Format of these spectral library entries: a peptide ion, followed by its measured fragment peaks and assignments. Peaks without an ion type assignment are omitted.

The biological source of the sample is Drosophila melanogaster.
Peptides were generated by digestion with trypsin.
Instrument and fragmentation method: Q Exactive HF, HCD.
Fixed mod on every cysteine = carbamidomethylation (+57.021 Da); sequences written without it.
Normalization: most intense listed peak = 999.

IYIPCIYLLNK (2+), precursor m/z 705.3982
<pre>
mz[129.102] = 206 (y1-H2O)
mz[130.087] = 71 (y1-NH3)
mz[136.076] = 544 (immonium Y)
mz[147.113] = 53 (y1)
mz[249.160] = 931 (a2)
mz[258.089] = 207 (internal PC)
mz[261.154] = 76 (y2)
mz[277.154] = 999 (b2)
mz[371.174] = 275 (internal IPC)
mz[374.237] = 39 (y3)
mz[487.324] = 65 (y4)
mz[510.782] = 249 (y8++)
mz[534.237] = 192 (internal YIPC)
mz[619.331] = 42 (a5)
mz[647.321] = 214 (b5)
mz[650.385] = 81 (y5)
mz[732.408] = 49 (a6)
mz[760.407] = 150 (b6)
mz[763.468] = 53 (y6)
mz[923.490] = 47 (y7)
mz[1020.557] = 501 (y8)
mz[1133.635] = 43 (y9)
</pre>
Estimated confidence: 0.99

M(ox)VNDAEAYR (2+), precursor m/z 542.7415
<pre>
mz[84.045] = 41 (immonium E-H2O)
mz[102.055] = 37 (immonium E)
mz[136.076] = 169 (immonium Y)
mz[158.093] = 37 (y1-NH3)
mz[175.119] = 308 (y1)
mz[183.114] = 103 (b2-CH4SO)
mz[219.117] = 999 (a2)
mz[247.112] = 200 (b2)
mz[338.182] = 56 (y2)
mz[409.221] = 228 (y3)
mz[520.252] = 38 (y4-H2O)
mz[538.260] = 192 (y4)
mz[609.301] = 422 (y5)
mz[724.329] = 250 (y6)
mz[821.339] = 124 (y7-NH3)
mz[838.369] = 701 (y7)
mz[937.441] = 127 (y8)
</pre>
Estimated confidence: 0.99